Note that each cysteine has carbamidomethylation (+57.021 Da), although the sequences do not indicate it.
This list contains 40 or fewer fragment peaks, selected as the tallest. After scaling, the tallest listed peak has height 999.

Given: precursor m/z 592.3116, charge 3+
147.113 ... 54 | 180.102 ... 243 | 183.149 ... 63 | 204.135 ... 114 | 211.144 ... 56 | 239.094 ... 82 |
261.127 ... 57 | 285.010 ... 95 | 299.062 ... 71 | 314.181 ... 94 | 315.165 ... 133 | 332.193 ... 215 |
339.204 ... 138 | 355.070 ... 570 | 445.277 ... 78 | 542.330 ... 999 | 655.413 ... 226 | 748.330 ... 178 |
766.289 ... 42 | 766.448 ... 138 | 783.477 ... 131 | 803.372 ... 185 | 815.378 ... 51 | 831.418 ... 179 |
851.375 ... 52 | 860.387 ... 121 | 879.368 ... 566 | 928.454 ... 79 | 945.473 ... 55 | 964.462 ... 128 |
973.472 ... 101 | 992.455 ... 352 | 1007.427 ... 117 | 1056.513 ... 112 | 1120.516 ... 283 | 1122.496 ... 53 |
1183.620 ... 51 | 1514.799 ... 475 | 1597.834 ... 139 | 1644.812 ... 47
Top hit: IM(+15.99)TDRDMIQLPIQGK
Match confidence: 0.99
Modifications: oxidation on M2
Precursor mass error: +0.7 ppm
Explained intensity: 73%
Bond coverage: 11 of 14
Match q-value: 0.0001
Source protein: Ferrochelatase (LOC113508950, A0A7E5X5E8)
Location: 60-74
Species: Trichoplusia ni
Observed mass: 1773.913 Da
Fragment annotation: y1 = 147.113; y2 = 204.135; y3 = 332.193; y4 = 445.277; y5 = 542.330; y6 = 655.413; y7 = 783.477; y13 = 1514.799; y14^2 = 831.418; b2 = 261.127; b6 = 748.330; b7 = 879.368; b8 = 992.455; b9 = 1120.516; y3-18 = 314.181; y3-17 = 315.165; y7-17 = 766.448; y14-64 = 1597.834; y14-17 = 1644.812; b8-64 = 928.454; b9-64 = 1056.513; a7 = 851.375; a8 = 964.462; int(LP-28) = 183.149; int(LP) = 211.144; int(QLP) = 339.204

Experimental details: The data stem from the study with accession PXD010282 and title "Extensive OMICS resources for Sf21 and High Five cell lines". Species listed for the study: Spodoptera frugiperda and Trichoplusia ni. Conditions of this sample: strain: High Five; material: cells; extract: tryptic peptides, high pH reversed-phase prefractionated; method: MaxQuant Andromeda peak list, HCD FTMS. The peptides result from digestion with trypsin. Fragment m/z values are singly charged equivalents where a charge could be assigned, and as recorded otherwise.